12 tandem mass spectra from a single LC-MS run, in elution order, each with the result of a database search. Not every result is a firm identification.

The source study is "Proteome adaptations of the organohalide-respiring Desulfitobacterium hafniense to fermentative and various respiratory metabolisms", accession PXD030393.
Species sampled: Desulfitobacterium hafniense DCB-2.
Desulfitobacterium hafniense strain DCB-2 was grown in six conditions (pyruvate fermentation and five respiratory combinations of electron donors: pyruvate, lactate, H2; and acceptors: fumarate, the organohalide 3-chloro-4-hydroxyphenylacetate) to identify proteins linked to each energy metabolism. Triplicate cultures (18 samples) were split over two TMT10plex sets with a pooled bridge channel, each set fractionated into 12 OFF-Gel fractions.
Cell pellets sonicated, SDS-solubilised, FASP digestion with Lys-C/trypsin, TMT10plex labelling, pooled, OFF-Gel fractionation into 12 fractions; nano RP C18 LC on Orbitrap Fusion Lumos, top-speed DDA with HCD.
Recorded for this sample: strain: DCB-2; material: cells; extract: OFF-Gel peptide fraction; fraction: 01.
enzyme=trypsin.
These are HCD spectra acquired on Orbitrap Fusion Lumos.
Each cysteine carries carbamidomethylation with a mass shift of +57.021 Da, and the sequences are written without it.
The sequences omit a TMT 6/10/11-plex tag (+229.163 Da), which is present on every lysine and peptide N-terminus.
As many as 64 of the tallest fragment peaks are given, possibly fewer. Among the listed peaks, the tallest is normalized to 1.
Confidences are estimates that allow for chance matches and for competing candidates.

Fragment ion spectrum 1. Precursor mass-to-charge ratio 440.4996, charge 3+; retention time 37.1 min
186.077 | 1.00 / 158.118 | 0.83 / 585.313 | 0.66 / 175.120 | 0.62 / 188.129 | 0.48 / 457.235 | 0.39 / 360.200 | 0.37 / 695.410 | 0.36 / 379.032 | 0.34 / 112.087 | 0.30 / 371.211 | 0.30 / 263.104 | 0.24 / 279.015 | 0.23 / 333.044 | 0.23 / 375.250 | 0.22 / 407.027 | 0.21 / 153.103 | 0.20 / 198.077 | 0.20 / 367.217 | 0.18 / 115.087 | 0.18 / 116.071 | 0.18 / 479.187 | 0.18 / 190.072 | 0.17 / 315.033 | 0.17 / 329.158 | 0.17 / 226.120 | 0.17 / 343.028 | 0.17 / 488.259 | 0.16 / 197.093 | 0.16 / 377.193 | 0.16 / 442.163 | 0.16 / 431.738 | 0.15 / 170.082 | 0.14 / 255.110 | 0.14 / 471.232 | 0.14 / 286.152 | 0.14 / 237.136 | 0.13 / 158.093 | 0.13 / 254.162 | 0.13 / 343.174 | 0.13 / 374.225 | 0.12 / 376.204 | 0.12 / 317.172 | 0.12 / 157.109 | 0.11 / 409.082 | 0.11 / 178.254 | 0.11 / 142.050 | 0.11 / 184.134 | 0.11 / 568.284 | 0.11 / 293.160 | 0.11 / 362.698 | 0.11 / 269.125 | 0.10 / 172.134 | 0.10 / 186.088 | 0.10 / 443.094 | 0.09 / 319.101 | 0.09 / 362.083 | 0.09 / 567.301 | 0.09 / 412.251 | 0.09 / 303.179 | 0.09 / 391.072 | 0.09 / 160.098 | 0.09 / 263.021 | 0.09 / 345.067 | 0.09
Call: no confident match

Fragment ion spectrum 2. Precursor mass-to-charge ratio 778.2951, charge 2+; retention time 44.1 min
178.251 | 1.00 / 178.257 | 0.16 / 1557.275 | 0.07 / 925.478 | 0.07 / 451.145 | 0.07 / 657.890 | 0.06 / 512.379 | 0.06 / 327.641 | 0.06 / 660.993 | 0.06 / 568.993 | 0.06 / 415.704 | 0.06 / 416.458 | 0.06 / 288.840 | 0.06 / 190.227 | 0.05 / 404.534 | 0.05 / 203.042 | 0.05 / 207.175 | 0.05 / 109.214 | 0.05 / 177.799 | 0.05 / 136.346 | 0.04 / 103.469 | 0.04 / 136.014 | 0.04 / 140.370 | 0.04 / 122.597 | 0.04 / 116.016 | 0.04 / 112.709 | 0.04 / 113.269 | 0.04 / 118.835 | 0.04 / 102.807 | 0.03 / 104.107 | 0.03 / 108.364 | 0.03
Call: not identified

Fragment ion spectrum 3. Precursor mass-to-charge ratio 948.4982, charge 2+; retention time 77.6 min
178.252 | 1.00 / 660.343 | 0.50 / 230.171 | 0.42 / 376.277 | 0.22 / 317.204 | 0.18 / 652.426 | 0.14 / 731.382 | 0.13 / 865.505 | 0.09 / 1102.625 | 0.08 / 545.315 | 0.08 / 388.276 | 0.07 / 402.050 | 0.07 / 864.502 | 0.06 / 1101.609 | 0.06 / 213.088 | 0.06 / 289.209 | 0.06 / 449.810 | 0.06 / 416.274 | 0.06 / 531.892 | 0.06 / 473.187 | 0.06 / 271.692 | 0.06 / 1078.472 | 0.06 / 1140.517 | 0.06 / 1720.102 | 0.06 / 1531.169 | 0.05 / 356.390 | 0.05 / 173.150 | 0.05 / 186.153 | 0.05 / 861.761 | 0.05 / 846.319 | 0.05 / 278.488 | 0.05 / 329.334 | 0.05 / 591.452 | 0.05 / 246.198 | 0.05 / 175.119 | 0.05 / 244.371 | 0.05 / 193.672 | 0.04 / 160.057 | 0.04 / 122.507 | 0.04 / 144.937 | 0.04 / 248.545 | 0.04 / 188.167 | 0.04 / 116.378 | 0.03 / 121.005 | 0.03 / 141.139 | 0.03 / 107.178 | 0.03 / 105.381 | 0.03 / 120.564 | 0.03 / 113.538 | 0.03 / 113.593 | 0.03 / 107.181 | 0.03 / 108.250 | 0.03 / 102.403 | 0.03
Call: SVEDAPGM[+15.9949]PDYLK - 95%
PTMs: oxidation on M8; Elemental formula: C78[13C]8H136N16[15N]2O27S; Precursor mass error: +3.5 ppm; Matched intensity: 39%; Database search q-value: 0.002; Source protein: D-lactate dehydrogenase (cytochrome) (Dhaf_3228, B8G1J4); Order not shown by the fragments: P6-M8, P9-D10, Y11-L12
Identified fragments: 230.171: tag ion | 289.209: a1 | 317.204: b1 | 376.277: y1 | 388.276: a2 | 416.274: b2 | 545.315: b3 | 652.426: y3 | 660.343: b4 | 731.382: b5 | 864.502: y5

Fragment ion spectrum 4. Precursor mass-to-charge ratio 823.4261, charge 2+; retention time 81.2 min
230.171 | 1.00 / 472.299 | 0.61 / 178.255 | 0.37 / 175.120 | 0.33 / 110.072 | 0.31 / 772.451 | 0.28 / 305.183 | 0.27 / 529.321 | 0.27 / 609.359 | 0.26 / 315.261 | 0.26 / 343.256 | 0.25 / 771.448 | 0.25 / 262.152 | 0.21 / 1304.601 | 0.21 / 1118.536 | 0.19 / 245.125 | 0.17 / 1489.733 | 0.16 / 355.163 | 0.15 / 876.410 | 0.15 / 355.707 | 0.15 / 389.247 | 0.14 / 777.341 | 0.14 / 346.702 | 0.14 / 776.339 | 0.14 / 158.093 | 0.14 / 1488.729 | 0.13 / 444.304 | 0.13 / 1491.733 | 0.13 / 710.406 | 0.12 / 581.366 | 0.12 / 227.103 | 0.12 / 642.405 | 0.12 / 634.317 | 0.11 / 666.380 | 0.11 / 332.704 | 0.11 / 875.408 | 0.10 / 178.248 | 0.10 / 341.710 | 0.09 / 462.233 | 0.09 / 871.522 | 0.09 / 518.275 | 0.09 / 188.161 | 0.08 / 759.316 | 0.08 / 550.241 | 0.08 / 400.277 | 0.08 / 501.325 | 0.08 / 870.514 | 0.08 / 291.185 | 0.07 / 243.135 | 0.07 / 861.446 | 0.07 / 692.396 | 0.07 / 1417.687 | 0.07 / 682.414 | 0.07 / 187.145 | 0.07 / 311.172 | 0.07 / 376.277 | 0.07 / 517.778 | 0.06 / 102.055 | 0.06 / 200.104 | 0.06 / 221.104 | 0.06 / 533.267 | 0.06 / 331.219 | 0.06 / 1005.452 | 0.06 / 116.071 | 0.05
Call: LGEIEVPEQCSR - 98%
PTMs: only the fixed ones; Elemental formula: C66[13C]4H117N18[15N]O24S; Precursor mass error: +2.0 ppm; Matched intensity: 40%; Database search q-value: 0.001; Source protein: PHP domain protein (Dhaf_2957, B8FYQ7); Order not shown by the fragments: P7-E8, Q9-C10
Identified fragments: 102.055: E immonium | 158.093: y1-NH3 | 175.120: y1 | 230.171: tag ion | 245.125: y2-NH3 | 262.152: y2 | 315.261: a1 | 343.256: b1 | 355.163: int PEQ | 400.277: b2 | 501.325: a3 | 529.321: b3 | 550.241: y4 | 642.405: b4 | 759.316: y6-NH3 | 771.448: b5 | 776.339: y6 | 870.514: b6 | 871.522: b6 isotope | 875.408: y7

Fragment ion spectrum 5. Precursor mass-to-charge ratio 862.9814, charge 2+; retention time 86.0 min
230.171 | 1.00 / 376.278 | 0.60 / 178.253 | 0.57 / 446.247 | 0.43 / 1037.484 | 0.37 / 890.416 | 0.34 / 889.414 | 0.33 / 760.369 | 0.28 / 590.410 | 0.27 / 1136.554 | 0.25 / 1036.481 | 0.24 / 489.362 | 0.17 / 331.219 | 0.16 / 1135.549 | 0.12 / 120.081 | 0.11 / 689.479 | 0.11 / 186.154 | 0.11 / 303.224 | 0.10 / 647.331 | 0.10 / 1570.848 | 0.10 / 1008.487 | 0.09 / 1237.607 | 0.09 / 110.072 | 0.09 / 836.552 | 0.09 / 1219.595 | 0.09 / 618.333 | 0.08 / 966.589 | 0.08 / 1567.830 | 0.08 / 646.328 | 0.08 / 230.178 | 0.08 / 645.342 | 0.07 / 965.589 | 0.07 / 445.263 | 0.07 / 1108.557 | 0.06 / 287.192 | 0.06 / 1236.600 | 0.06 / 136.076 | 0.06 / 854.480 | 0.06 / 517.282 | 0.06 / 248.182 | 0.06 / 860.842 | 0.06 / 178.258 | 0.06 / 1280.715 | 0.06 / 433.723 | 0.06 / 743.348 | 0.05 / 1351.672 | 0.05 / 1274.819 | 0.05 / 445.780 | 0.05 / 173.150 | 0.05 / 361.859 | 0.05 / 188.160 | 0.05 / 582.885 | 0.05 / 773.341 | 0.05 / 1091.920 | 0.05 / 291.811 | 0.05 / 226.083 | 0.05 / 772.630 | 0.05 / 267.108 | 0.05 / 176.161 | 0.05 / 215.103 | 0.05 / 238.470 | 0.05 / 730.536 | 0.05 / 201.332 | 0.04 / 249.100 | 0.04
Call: SEADQFVELTK - 30% or SEADQFEVLTK - 15% or SEADQFVETLK - 5%
Identified fragments (first sequence): 120.081: F immonium | 230.171: tag ion | 376.278: y1 | 446.247: b2 | 517.282: b3 | 590.410: y3 | 743.348: b5-NH3 | 760.369: b5 | 890.416: b6-NH3 | 965.589: y6 | 966.589: y6 isotope | 1135.549: b8

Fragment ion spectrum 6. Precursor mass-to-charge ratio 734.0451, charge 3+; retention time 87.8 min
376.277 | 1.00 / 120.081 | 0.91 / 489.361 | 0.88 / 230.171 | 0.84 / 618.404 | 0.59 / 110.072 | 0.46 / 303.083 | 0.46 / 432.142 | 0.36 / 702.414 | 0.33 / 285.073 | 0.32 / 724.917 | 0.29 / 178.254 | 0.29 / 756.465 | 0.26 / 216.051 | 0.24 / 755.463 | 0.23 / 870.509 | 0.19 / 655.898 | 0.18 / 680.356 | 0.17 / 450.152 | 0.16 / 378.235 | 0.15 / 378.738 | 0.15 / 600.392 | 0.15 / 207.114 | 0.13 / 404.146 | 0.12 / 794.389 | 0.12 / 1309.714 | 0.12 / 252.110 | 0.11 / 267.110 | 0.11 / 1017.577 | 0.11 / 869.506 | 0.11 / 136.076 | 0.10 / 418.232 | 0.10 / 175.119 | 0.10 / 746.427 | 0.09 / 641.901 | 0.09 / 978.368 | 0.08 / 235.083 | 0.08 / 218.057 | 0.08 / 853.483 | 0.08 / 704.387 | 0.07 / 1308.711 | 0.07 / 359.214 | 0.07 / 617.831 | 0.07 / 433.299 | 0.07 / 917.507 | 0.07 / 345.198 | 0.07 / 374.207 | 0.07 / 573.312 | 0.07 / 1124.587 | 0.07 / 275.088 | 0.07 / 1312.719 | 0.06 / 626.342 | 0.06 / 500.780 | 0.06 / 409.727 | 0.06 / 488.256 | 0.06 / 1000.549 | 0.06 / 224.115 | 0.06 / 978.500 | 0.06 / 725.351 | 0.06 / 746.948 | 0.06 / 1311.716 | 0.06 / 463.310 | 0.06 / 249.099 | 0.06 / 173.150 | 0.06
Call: FSDSQLTQM[+15.9949]SEIATLQR - 30%
Identified fragments: 120.081: F immonium | 175.119: y1 | 230.171: tag ion | 794.389: b5 | 917.507: y8 | 1000.549: y9-CH4SO

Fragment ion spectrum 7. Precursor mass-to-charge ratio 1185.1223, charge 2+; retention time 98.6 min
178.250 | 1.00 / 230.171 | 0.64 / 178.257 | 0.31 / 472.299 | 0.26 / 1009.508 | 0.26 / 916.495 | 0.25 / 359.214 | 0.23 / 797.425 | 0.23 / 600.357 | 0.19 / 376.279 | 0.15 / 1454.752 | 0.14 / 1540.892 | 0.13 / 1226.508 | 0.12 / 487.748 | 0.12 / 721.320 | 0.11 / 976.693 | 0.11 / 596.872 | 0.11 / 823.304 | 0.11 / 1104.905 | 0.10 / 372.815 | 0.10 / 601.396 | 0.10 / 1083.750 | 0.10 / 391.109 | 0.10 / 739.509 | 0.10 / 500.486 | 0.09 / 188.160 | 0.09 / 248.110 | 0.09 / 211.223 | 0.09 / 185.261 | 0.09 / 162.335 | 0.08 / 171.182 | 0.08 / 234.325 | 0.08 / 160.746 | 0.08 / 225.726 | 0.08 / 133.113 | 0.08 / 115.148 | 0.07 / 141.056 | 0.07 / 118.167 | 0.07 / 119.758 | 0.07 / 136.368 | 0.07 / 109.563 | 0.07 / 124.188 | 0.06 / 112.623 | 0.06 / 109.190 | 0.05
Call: ELQTTNPLSFPDYEEK - 90%
PTMs: only the fixed ones; Elemental formula: C101[13C]8H167N21[15N]2O35; Precursor mass error: +4.1 ppm; Matched intensity: 33%; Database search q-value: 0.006; Source protein: Acetyl-coenzyme A carboxylase carboxyl transferase subunit beta (accD, B8FTK7); Order not shown by the fragments: T4-N6, P7-F10, P11-D12, Y13-E15
Identified fragments: 230.171: tag ion | 359.214: b1 | 376.279: y1 | 472.299: b2 | 600.357: b3 | 797.425: y4 | 916.495: b6 | 1009.508: y6

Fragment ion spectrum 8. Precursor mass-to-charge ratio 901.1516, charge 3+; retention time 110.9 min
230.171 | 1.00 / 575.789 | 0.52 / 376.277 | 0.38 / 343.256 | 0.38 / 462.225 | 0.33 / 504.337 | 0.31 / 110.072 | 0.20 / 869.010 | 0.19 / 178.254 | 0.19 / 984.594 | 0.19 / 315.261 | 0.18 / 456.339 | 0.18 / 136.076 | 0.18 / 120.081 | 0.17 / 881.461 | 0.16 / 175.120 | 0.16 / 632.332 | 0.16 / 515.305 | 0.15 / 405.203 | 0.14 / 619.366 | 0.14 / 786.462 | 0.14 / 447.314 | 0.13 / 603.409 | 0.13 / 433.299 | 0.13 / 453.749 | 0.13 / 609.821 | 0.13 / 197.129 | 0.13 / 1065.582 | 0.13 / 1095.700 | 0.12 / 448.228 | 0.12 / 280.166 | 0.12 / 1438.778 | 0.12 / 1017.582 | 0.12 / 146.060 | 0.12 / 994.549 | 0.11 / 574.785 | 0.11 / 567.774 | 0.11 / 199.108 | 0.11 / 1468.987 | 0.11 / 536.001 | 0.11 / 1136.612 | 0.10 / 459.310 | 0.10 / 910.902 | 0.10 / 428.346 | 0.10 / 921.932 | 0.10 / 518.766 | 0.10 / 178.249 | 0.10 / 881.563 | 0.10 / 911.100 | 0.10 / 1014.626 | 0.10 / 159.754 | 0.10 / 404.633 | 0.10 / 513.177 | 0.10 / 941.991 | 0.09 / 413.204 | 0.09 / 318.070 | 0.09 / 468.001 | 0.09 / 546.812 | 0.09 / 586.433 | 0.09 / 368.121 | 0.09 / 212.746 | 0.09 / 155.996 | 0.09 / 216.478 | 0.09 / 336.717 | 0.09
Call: none found

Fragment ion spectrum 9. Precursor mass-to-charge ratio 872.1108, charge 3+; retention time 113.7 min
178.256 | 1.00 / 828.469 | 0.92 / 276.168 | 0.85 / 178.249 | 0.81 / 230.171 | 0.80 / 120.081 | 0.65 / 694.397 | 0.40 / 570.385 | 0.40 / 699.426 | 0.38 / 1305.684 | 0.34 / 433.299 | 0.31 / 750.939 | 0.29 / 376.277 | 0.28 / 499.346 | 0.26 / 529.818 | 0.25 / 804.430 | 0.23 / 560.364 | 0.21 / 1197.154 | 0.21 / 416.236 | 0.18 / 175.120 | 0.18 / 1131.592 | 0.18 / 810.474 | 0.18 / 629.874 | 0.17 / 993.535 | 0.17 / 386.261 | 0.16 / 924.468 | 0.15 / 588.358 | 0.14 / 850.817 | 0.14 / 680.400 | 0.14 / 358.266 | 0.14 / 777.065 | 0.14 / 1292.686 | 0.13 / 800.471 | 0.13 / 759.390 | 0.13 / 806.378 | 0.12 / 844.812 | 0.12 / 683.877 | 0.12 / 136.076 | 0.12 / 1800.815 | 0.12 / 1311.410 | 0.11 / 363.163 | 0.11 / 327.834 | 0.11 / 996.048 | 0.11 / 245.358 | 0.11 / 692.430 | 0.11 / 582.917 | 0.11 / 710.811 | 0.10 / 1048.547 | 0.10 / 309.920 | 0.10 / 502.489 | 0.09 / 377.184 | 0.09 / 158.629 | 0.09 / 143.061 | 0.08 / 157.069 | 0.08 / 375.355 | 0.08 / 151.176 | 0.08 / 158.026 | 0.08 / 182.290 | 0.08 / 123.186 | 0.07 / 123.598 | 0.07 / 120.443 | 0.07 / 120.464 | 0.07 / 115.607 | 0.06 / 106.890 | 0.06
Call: no peptide assigned

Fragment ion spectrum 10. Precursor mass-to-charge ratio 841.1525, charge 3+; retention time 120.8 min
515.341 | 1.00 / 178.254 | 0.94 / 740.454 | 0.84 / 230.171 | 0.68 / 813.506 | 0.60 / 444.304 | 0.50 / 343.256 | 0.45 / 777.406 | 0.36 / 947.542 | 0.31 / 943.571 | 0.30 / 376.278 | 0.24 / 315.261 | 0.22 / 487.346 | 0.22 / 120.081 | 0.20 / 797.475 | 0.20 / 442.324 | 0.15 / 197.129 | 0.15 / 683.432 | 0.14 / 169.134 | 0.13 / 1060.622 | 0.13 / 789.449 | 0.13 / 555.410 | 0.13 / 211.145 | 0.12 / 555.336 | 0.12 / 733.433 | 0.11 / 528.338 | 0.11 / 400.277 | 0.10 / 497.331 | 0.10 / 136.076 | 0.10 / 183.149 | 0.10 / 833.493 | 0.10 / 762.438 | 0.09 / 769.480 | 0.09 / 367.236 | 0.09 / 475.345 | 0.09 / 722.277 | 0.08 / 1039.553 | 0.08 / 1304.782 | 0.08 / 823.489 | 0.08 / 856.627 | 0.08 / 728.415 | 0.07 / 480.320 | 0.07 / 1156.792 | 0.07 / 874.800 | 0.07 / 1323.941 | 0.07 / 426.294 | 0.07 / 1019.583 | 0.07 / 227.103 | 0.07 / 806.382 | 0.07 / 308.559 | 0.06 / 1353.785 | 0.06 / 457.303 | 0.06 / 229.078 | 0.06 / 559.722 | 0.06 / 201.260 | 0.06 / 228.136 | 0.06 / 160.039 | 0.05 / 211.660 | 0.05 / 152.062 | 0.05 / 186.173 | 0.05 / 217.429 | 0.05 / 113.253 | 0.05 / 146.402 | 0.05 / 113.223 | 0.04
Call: IVLYDNLLNQYPLEEVK - 98%
PTMs: only the fixed ones; Elemental formula: C112[13C]8H191N23[15N]2O33; Precursor mass error: +4.4 ppm; Matched intensity: 27%; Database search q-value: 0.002; Source protein: Ste24 endopeptidase (Dhaf_2951, B8FYQ1); Order not shown by the fragments: Y4-D5, L8-Y11, P12-L13
Identified fragments: 136.076: Y immonium | 230.171: tag ion | 315.261: a1 | 343.256: b1 | 376.278: y1 | 442.324: b2 | 475.345: y2 | 555.410: b3 | 733.433: y4 | 833.493: b5 | 943.571: y6 | 947.542: b6 | 1060.622: b7

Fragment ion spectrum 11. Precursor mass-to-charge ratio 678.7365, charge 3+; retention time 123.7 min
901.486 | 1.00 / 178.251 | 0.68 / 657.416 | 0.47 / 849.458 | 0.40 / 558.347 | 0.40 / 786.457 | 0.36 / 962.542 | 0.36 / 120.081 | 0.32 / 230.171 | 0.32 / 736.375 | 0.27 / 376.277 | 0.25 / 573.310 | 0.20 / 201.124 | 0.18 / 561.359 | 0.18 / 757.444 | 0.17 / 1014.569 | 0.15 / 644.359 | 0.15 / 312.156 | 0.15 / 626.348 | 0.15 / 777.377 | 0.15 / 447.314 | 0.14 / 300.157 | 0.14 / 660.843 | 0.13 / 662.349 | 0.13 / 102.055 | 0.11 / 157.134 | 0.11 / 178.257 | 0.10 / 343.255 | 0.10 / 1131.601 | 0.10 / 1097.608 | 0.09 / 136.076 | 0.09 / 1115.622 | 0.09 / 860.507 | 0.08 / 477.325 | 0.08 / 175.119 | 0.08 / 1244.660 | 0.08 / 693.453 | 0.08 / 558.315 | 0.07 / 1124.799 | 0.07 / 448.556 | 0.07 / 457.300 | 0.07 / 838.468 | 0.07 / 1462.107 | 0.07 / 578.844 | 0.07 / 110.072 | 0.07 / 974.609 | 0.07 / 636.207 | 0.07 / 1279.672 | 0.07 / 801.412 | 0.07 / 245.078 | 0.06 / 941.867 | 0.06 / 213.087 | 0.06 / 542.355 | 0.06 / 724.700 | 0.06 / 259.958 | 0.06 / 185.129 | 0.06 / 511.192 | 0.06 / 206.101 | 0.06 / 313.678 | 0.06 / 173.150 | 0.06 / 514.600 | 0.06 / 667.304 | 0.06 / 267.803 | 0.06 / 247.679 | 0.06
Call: EVDYLIIVDALNAK - 95%
PTMs: only the fixed ones; Elemental formula: C88[13C]8H158N18[15N]2O27; Precursor mass error: +3.1 ppm; Matched intensity: 31%; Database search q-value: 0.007; Source protein: Hydrogenase maturation protease (Dhaf_2740, B8FWF4); Order not shown by the fragments: E1-D3, I7-V8, D9-L11
Identified fragments: 102.055: E immonium | 136.076: Y immonium | 230.171: tag ion | 300.157: int DAL | 376.277: y1 | 447.314: y2 | 561.359: y3 | 573.310: b3 | 657.416: y4-NH3 | 736.375: b4 | 849.458: b5 | 860.507: y6 | 962.542: b6

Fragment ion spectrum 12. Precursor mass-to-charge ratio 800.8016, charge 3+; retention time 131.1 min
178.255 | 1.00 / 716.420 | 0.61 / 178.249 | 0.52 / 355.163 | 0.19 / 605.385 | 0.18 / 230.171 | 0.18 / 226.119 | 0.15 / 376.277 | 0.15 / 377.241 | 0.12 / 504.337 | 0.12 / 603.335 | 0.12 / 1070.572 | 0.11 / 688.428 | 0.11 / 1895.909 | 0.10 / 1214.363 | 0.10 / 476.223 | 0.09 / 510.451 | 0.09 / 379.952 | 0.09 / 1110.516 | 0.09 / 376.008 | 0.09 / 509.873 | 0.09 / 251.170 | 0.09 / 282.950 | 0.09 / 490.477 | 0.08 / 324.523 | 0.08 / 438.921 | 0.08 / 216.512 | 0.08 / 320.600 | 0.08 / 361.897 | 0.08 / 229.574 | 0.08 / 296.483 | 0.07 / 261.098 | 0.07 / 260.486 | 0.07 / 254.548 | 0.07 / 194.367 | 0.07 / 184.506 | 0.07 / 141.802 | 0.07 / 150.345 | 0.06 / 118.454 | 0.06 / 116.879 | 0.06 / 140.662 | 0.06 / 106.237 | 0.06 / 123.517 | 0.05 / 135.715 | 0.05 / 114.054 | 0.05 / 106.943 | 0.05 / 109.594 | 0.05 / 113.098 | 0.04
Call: FPEIPQELIDLVTATQK - 90%
PTMs: only the fixed ones; Elemental formula: C105[13C]8H184N22[15N]2O32; Precursor mass error: +4.7 ppm; Matched intensity: 31%; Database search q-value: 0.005; Source protein: TRAP dicarboxylate transporter, DctP subunit (Dhaf_0368, B8G1R2); Order not shown by the fragments: P2-E3, P5-E7, L8-A14
Identified fragments: 230.171: tag ion | 355.163: int PQE | 376.277: y1 | 377.241: b1 | 504.337: y2 | 603.335: b3 | 605.385: y3 | 688.428: a4 | 716.420: b4 | 1070.572: b7